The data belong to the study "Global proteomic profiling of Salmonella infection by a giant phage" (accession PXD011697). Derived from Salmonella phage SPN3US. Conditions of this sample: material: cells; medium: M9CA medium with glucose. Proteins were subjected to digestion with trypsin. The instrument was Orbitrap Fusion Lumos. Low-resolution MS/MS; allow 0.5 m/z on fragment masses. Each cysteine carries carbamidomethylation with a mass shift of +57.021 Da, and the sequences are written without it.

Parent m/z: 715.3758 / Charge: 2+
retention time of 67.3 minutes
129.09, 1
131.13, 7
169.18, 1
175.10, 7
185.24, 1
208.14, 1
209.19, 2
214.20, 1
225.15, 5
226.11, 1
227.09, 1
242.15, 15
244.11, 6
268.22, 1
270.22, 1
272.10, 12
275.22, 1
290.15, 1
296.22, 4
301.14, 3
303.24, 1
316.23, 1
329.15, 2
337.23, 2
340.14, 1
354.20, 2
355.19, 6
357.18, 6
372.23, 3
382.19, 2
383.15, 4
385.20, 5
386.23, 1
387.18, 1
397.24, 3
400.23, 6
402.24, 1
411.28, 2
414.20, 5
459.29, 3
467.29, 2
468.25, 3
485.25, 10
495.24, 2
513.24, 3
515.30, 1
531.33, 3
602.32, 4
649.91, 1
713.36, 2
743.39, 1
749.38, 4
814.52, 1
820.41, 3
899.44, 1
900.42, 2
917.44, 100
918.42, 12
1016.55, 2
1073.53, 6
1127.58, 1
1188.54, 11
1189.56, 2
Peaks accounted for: 175.10: y1, 225.15: b2-17, 242.15: b2, 272.10: y2-18, 290.15: y2, 357.18: b3, 385.20: y3-18, 397.24: b4-17, 414.20: b4, 459.29: y9^2+, 485.25: a5, 531.33: y5, 602.32: y6, 749.38: y7, 820.41: y8, 900.42: y9-17, 917.44: y9, 918.42: y9 iso1, 1016.55: y10, 1073.53: y11, 1188.54: y12, 1189.56: y12 iso1
Putative peptide: LQDGVPAFAGALDR (0.99)
PTMs: none
Formula: C63H100N18O20
Monoisotopic mass: 1428.7361 Da
Precursor mass error: +0.6 ppm
Explained intensity: 72%
Bond coverage: 10 of 13
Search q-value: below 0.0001
Source protein: Uncharacterized protein (SPN3US_0039, G5DED2)